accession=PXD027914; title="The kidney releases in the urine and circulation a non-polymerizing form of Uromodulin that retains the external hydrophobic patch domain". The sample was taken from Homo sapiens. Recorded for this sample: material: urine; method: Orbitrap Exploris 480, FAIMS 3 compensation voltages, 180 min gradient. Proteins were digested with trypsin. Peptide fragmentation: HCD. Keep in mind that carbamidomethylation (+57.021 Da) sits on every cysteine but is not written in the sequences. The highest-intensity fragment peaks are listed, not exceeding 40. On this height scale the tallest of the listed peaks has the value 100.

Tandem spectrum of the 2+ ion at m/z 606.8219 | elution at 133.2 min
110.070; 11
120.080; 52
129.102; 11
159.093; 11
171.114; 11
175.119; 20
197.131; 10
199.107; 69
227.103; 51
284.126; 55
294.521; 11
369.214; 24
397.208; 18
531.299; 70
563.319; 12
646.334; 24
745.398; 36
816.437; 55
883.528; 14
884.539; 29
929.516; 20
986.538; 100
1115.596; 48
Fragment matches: imm(W) at 159.093, internal GL at 171.114, y(1) at 175.119, a(2) at 199.107, b(2) at 227.103, b(3) at 284.126, a(4) at 369.214, b(4) at 397.208, y(4) at 531.299, y(5) at 646.334, y(6) at 745.398, y(7) at 816.437, y(8) at 929.516, y(9) at 986.538, y(10) at 1115.596
Candidate: PEGLAVDWIGR [99%]
Mods: none | Precursor mass error: -0.5 ppm | Share of listed intensity explained: 80% | Backbone bonds with an ion: 8 of 10 | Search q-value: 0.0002 | Protein match: Pro-epidermal growth factor (EGF, P01133) | Protein positions: 557-567 | Species: Homo sapiens | Measured neutral mass: 1211.629 Da | Order taken from the database: W8-G10